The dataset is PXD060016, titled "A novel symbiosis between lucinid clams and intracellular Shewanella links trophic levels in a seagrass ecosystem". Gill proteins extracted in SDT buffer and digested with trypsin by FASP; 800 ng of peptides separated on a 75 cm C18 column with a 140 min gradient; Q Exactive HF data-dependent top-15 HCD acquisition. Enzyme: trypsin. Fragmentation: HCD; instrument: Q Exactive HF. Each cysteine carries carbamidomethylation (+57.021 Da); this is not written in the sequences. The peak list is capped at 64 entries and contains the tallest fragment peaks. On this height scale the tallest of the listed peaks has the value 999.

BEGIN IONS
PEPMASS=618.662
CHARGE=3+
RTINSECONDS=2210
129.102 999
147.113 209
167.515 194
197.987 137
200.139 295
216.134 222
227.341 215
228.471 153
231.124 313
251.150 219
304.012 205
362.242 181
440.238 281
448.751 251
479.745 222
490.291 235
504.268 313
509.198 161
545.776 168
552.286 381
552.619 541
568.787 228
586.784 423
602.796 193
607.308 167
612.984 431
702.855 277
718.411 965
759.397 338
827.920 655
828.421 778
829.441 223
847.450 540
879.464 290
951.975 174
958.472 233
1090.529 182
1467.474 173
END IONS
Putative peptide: AKHLTVNDQEVEQSKK (confident)
Modifications: none | Elemental formula: C78H132N24O28 | Share of listed intensity explained: 79% | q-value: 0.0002 | Neutral mass: 1852.964 Da
Fragment ions:
mz,ion
147.113,y_1
362.242,y_3
490.291,y_4
718.411,y_6
847.450,y_7
1090.529,y_9
545.776,y_9^2
602.796,y_10^2
702.855,y_12^2
759.397,y_13^2
827.920,y_14^2
552.286,y_14^3
200.139,b_2
879.464,b_8
440.238,b_8^2
504.268,b_9^2
568.787,b_10^2
129.102,y_1-18
829.441,y_7-18
958.472,y_8-17
479.745,y_8-17^2
612.984,prec-17^3
216.134,int SK
251.150,int HL
552.619,y_14^3+i
828.421,y_14^2+i